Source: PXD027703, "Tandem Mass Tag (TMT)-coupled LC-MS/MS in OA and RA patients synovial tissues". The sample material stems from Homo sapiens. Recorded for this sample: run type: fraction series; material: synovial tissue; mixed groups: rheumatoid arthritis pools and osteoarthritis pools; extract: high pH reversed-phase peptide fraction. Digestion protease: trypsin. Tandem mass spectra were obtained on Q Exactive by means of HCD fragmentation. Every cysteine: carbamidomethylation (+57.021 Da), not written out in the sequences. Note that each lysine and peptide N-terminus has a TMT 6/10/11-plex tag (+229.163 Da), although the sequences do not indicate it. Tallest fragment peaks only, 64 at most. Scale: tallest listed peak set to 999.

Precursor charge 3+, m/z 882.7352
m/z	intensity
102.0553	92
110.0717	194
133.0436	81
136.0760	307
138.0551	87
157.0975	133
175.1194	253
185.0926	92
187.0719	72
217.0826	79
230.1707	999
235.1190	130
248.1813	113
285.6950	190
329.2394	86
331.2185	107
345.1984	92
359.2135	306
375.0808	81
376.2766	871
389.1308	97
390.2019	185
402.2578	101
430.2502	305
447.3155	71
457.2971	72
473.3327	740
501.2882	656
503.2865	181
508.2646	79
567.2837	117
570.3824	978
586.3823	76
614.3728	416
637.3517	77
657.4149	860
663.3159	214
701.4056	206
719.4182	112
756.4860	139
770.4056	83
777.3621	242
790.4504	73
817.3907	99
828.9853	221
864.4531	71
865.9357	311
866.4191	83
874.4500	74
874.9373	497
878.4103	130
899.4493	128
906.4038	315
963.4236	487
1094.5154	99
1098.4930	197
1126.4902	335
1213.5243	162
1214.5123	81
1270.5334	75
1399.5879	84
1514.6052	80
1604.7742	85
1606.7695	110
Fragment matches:
376.2766	y1
473.3327	y2
570.3824	y3
285.6950	y3++
657.4149	y4
756.4860	y5
390.2019	b1
503.2865	b2
663.3159	b3
777.3621	b4
906.4038	b5
963.4236	b6
1126.4902	b7
1213.5243	b8
1270.5334	b9
1399.5879	b10
1514.6052	b11
878.4103	a5
1098.4930	a7
157.0975	internal SP-CO
185.0926	internal SP
187.0719	internal EG
217.0826	internal SE
389.1308	internal SGED
102.0553	immonium E
133.0436	immonium C(cam)
136.0760	immonium Y
230.1707	intact tag
Best candidate: CICNEGYSGEDCSEVSPPK 0.99
PTMs: only the fixed ones | Elemental formula: C103[13C]8H174N26[15N]2O40S3 | Mass error: +0.9 ppm | Backbone bonds with an ion: 16 of 18